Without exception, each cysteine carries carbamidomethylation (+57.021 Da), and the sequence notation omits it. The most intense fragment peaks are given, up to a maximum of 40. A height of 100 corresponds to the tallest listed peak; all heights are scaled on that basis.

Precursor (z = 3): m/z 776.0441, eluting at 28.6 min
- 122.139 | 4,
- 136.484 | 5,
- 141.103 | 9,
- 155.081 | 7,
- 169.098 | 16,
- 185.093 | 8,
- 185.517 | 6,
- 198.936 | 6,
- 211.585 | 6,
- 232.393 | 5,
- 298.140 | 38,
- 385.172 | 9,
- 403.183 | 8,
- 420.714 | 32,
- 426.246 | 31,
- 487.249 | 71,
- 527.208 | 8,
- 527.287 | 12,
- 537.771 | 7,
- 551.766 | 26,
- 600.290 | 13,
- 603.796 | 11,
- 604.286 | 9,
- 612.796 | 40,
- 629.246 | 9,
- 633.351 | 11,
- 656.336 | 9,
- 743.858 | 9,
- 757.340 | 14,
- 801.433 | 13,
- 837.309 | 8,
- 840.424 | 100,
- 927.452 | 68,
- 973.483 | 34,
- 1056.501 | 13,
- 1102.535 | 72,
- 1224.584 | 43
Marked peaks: y4 at 426.25, y5 +T at 527.29, y6 +E at 656.34, y8 +PS at 840.42, y8^2+ at 420.71, y9 +S at 927.45, y10 +E at 1056.50, y12 +PA at 1224.58, y12^2+ at 612.80, b2 +PG at 155.08, b7 at 633.35, b9 +PA at 801.43, b11 +GD at 973.48, b11^2+ at 487.25, b12 +E at 1102.54, b12^2+ at 551.77, b13^2+ +P at 600.29, b16^2+ +AES at 743.86, y12-18^2+ at 603.80, y12-17^2+ at 604.29, internal PA-28 at 141.10, internal PA at 169.10, internal SP at 185.09, internal EPA at 298.14, internal PAES at 385.17
Call: PGPRPAGPAGDEPAESPSETPGPR
Certainty: 0.99
Next best: none
Modifications: none
Chemical formula: C98H152N30O36
Calculated monoisotopic mass: 2325.0986 Da
Bond coverage: 12 of 23
Organism: Homo sapiens
Neutral mass: 2325.110 Da

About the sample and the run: Organism: Homo sapiens. Precursor fragmentation: HCD.